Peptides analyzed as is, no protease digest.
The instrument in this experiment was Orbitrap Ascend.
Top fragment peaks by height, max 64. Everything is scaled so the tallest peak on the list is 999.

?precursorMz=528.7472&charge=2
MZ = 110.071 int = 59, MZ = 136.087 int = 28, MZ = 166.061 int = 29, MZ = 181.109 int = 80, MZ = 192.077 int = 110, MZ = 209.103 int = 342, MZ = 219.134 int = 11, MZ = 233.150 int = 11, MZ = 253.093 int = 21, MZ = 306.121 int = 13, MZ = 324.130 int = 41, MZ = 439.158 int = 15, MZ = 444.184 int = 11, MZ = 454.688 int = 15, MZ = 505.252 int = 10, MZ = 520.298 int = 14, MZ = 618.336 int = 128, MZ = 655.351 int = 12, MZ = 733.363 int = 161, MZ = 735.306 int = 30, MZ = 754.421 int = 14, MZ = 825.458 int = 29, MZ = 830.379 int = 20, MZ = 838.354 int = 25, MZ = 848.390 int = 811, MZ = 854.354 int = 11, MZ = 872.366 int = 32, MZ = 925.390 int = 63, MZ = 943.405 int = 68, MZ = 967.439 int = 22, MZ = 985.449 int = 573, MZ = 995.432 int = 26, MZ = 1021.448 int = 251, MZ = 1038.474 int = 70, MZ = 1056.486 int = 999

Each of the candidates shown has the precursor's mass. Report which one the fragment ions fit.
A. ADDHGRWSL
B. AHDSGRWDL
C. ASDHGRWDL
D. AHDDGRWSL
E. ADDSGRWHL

Answer: D, AHDDGRWSL.

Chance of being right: 0.99
Fragment matches: 110.071 = imm. H, 181.109 = a2, 209.103 = b2, 219.134 = y2, 253.093 = internal-HD, 306.121 = b3-H2O, 324.130 = b3, 439.158 = b4, 444.184 = internal-DDGR, 454.688 = b8-NH3 2+, 618.336 = y5, 733.363 = y6, 830.379 = y7-H2O, 838.354 = b7, 848.390 = y7, 925.390 = b8, 967.439 = y8-H2O, 985.449 = y8, 1056.486 = parent